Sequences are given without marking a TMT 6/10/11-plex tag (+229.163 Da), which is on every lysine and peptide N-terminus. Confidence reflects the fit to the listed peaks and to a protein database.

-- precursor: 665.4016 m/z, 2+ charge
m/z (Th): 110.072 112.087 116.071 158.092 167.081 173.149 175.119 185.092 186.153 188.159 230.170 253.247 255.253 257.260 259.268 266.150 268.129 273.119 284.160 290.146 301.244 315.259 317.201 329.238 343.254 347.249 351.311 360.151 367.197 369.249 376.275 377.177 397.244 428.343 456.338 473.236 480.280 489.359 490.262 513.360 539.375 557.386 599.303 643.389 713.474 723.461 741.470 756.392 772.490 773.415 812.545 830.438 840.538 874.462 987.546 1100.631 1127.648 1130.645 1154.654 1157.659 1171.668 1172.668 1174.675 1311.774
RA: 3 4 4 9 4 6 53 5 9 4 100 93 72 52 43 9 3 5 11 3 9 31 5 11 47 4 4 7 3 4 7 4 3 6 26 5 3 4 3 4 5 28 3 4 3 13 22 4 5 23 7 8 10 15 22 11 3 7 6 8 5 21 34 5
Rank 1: LITPSVLSDR, probability 0.99
Elemental formula: C56[13C]4H105N14[15N]O18 | Monoisotopic mass: 1328.7867 Da | Backbone bonds with an ion: 8 of 9 | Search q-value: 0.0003
Ions assigned:
Imm-R-NH3	112.087
y_1-NH3	158.092
y_1	175.119
whole tag	230.170
int PSV-H2O	266.150
y_2-NH3	273.119
int PSV	284.160
y_2	290.146
a_1	315.259
b_1	343.254
y_3-NH3	360.151
y_3	377.177
int PSVL	397.244
a_2	428.343
b_2	456.338
y_4-NH3	473.236
y_4	490.262
b_3-H2O	539.375
b_3	557.386
int PSVLSD	599.303
a_5	713.474
b_5-H2O	723.461
b_5	741.470
y_7-NH3	756.392
y_7	773.415
a_6	812.545
b_6	840.538
y_8	874.462
y_9	987.546

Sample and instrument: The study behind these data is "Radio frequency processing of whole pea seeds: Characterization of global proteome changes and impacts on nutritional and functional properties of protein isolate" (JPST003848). Sample origin: Lathyrus oleraceus subsp. oleraceus. Experimental condition: material: seed protein isolate. The enzyme used for digestion was trypsin. Acquisition was done on Q Exactive.